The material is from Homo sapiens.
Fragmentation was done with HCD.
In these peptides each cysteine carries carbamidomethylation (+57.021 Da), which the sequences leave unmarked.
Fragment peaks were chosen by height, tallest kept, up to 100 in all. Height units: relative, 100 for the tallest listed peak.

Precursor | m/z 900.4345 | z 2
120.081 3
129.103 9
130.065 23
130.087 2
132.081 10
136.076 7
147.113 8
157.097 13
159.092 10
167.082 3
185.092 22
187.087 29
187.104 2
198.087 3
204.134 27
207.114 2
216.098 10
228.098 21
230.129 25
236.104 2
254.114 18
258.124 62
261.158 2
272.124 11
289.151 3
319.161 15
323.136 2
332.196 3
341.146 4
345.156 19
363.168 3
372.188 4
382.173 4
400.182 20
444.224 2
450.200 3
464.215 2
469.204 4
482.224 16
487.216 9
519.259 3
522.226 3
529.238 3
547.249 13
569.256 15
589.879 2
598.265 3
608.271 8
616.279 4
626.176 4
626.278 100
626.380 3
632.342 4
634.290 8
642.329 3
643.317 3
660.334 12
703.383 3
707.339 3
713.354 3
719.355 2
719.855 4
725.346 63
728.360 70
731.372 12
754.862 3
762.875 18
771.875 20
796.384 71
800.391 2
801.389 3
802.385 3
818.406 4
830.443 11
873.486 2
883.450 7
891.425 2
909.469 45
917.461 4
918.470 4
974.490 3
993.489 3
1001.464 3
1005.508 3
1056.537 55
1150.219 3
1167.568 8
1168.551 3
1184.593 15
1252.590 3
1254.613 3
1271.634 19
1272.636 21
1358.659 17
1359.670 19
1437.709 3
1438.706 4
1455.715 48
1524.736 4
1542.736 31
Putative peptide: AWSPSSQFLAVGSYDGK
Estimated confidence: confident
Mods: none; Chemical formula: C82H118N20O26; Monoisotopic mass: 1798.8526 Da; Precursor error: +1.0 ppm; Intensity explained: 81%; Protein match: WD repeat-containing protein WRAP73 (WRAP73, Q9P2S5); Residues: 230-246; Organism: Homo sapiens; Neutral mass: 1798.854 Da; Stretches of unproven order: A1-W2
Peak labels: 147.113 is y1, 204.134 is y2, 319.161 is y3, 482.224 is y4, 569.256 is y5, 626.278 is y6, 725.346 is y7, 796.384 is y8, 909.469 is y9, 1056.537 is y10, 1184.593 is y11, 1271.634 is y12, 1358.659 is y13, 1455.715 is y14, 728.360 is y14++, 1542.736 is y15, 771.875 is y15++, 258.124 is b2, 345.156 is b3, 529.238 is b5, 616.279 is b6, 129.103 is y1-H2O, 130.087 is y1-NH3, 464.215 is y4-H2O, 608.271 is y6-H2O, 707.339 is y7-H2O, 1167.568 is y11-NH3, 1437.709 is y14-H2O, 719.355 is y14-H2O++, 1524.736 is y15-H2O, 762.875 is y15-H2O++, 598.265 is b6-H2O, 230.129 is a2, 891.425 is precursor-H2O++, 157.097 is int. VG, 167.082 is int. SP-H2O, 185.092 is int. SP, 198.087 is int. SQ-H2O, 216.098 is int. SQ, 254.114 is int. SPS-H2O, 261.158 is int. FL, 272.124 is int. SPS, 332.196 is int. FLA, 363.168 is int. SQF, 400.182 is int. PSSQ, 450.200 is int. SSQF, 547.249 is int. PSSQF, 660.334 is int. PSSQFL, 120.081 is imm F, 136.076 is imm Y, 159.092 is imm W, 719.855 is y14-H2O++ isotope, 1272.636 is y12 isotope, 1359.670 is y13 isotope, 1438.706 is y14-H2O isotope